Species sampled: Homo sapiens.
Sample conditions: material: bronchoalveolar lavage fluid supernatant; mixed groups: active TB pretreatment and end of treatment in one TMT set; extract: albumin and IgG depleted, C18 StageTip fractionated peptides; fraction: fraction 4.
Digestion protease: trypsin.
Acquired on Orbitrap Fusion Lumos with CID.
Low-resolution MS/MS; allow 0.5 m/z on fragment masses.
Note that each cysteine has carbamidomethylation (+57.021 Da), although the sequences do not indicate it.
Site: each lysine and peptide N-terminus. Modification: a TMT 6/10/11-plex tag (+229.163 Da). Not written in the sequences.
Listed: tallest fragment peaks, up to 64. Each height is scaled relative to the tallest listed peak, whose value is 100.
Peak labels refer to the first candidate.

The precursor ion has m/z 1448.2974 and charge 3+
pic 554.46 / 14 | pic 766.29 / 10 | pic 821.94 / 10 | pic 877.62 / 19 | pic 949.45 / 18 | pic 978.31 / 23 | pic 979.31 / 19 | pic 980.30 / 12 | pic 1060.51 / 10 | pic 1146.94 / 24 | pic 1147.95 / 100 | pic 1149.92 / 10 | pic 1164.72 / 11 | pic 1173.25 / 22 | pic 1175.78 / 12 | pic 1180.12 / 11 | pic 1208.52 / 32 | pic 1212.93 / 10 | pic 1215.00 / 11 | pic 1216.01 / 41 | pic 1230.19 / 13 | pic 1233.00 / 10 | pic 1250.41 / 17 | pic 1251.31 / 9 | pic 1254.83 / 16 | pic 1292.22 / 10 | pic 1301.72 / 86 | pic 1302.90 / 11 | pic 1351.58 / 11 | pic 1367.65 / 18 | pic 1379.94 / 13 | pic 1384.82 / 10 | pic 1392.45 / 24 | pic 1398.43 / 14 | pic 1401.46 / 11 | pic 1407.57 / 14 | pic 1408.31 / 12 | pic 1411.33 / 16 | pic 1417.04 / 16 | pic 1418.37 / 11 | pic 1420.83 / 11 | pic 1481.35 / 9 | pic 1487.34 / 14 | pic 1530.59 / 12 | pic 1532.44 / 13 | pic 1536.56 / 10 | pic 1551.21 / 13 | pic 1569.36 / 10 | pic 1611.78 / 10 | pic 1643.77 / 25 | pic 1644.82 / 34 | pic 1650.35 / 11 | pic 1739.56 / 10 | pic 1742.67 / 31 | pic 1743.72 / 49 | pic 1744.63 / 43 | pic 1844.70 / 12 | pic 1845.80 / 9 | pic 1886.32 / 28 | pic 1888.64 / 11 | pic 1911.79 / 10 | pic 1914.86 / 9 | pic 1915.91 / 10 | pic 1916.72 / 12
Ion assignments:
- y8^2+ or y4, 554.46
- y7, 978.31
- y7 M+1, 979.31
- b7, 1060.51
- y19^2+, 1164.72
- b19^2+, 1173.25
- y9, 1208.52
- y20^2+, 1215.00
- y21^2+, 1250.41
- y24^2+, 1407.57
- b11, 1530.59
- b12, 1643.77
- b13, 1742.67
- b31-18^2+, 1886.32
- b15, 1914.86
- b15 M+1, 1915.91
Putative peptide: CDPTEVELDNQIVTATQSNICDEDSATETCYTYDR
Chance of being right: 90%
Elemental formula: C174[13C]4H277N46[15N]O73S3
Monoisotopic mass: 4341.8674 Da
Precursor error: +0.7 ppm
Matched intensity: 25%
Backbone bonds with an ion: 10 of 34
Species: Homo sapiens